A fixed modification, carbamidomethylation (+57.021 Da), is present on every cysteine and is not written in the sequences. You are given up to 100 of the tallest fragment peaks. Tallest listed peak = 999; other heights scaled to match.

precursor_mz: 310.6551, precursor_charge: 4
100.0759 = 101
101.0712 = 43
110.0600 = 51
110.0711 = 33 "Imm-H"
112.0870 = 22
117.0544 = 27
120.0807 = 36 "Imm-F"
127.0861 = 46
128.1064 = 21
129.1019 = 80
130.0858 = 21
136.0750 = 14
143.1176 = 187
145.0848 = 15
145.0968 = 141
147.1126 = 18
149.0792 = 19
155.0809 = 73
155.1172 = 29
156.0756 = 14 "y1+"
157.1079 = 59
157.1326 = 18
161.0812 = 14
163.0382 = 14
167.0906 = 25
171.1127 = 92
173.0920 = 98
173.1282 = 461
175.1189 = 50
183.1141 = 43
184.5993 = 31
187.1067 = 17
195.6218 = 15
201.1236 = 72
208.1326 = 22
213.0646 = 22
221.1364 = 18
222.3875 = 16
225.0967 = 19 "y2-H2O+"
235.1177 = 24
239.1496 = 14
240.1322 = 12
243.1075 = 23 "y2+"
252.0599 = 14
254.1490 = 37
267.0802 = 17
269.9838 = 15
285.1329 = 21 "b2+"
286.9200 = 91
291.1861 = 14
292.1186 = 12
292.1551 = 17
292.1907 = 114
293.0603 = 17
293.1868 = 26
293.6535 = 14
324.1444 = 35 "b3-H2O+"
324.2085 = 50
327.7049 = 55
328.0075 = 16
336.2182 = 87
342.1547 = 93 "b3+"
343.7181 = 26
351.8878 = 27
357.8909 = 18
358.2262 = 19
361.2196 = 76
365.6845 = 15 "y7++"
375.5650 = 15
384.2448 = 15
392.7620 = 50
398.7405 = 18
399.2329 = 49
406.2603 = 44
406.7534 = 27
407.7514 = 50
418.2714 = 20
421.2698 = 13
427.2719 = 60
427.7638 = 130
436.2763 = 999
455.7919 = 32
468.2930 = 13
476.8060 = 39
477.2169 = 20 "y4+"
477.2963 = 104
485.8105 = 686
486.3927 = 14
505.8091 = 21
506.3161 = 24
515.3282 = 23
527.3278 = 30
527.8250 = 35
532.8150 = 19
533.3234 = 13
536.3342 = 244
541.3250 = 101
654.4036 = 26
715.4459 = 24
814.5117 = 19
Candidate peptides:
1. HFGPAPGVPHSH	35%
2. anything else	65%

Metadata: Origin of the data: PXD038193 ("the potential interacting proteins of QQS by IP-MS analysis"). The sample derives from Arabidopsis thaliana. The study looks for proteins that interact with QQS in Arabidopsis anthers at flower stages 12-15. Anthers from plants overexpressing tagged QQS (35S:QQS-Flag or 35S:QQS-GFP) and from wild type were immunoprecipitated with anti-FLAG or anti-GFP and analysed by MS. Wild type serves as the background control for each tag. Proteolysis was carried out with trypsin. Spectra from LTQ, fragmentation method HCD.